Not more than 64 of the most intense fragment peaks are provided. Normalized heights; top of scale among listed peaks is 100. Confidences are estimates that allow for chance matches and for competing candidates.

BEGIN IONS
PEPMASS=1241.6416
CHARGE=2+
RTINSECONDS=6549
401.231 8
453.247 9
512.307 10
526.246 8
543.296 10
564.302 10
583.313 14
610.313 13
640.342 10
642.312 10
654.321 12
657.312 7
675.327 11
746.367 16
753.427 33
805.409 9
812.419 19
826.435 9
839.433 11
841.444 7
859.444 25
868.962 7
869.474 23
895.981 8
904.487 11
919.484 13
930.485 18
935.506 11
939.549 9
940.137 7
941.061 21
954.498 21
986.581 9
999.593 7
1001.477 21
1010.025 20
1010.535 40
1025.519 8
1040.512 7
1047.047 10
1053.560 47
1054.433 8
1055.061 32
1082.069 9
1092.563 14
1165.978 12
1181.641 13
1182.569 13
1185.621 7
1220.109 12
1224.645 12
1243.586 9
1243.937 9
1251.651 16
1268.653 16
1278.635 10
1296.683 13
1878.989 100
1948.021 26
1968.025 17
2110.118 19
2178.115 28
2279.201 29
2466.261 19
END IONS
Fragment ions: y8 = 675.327, y9 +A = 746.367, y10 +L = 859.444, y11 +A = 930.485, b6 = 583.313, b8 +AV = 753.427, b10 +NS = 954.498, b11 +V = 1053.560, b12 +Q = 1181.641, b13 +S = 1268.653, b20 = 1878.989, y8-H2O = 657.312, y10-H2O = 841.444, b13-NH3 = 1251.651, b21-H2O = 1948.021
Sequences that fit:
* AQAALQAVNSVQSGNLALAASAAAVDA | 0.90
Modifications: none
Mass error: -5.5 ppm
Intensity explained: 36%
Source protein: Polypyrimidine tract-binding protein 1 (PTBP1, P26599)
Taxon: Homo sapiens
Precursor neutral mass: 2481.269 Da
Residues the ladder does not order: A1-Q6, A7-V8, N9-S10, G14-L16, S21-A27

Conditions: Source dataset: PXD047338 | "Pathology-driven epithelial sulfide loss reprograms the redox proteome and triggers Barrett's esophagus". The sample under study is from Homo sapiens. The study examines protein persulfidation and total proteome changes in esophageal epithelium across healthy squamous, reflux-exposed (GERD) and metaplastic (Barrett's esophagus) tissue from patients. Experimental models altering hydrogen sulfide levels are also used. Sample details: material: esophageal biopsy. The digesting enzyme was trypsin. What were the spectra measured on? timsTOF Pro 2.